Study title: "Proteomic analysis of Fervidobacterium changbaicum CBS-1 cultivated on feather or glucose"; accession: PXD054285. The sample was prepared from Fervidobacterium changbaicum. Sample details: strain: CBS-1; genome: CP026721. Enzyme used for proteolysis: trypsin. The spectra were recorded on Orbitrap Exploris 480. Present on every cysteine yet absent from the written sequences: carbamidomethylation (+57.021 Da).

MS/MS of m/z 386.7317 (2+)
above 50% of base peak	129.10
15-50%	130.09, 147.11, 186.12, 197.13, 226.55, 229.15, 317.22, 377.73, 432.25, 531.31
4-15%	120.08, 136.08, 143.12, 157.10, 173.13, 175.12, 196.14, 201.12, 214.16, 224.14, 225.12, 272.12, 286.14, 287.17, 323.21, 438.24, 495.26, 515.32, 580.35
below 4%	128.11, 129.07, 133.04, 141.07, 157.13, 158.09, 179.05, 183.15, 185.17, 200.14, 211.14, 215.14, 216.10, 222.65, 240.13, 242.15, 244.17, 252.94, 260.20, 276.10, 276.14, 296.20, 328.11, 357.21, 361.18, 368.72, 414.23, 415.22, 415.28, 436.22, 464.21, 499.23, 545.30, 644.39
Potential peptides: {"QLVDGIK": 0.99}
Modifications: none
Error: -0.3 ppm
Backbone bonds with an ion: 6 of 6
Organism: Fervidobacterium changbaicum
Order taken from the database: none
Labelled peaks: 147.11 is y1+, 260.20 is y2+, 317.22 is y3+, 432.25 is y4+, 531.31 is y5+, 644.39 is y6+, 242.15 is b2+, 129.10 is y1-H2O+, 130.09 is y1-NH3+, 415.22 is y4-NH3+, 224.14 is b2-H2O+, 225.12 is b2-NH3+, 323.21 is b3-H2O+, 438.24 is b4-H2O+, 495.26 is b5-H2O+, 214.16 is a2+, 377.73 is precursor-H2O++, 272.12 is int VDG, 286.14 is int DGI